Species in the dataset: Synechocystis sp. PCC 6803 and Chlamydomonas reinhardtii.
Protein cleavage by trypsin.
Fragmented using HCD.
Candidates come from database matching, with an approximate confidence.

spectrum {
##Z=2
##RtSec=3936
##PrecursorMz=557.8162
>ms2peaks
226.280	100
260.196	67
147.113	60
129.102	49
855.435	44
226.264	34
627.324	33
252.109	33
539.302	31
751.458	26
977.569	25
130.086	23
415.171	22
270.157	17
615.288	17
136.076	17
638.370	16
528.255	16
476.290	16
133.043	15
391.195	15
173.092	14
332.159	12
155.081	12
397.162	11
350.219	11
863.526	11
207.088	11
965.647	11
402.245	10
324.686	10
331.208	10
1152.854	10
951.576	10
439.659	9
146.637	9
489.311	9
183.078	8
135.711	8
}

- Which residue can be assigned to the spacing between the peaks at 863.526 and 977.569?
  Taking the difference yields 114.043, in agreement with asparagine (N), residue mass 114.043.

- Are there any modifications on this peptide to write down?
  None.

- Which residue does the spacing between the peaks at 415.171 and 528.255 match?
  It works out to 113.084, which fits leucine or isoleucine (L/I) (residue mass 113.084).

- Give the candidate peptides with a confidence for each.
  * HNYLVLDIK: 0.99

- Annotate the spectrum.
  260.196 -> y2, 147.113 -> y1, 129.102 -> y1-H2O, 855.435 -> b7, 627.324 -> b5, 252.109 -> b2, 977.569 -> y8, 130.086 -> y1-NH3, 415.171 -> b3, 136.076 -> Imm-Y, 528.255 -> b4, 391.195 -> int. NYL, 397.162 -> b3-H2O, 863.526 -> y7

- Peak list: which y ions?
  y1, y2, y7 and y8.

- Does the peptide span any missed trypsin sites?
  None present.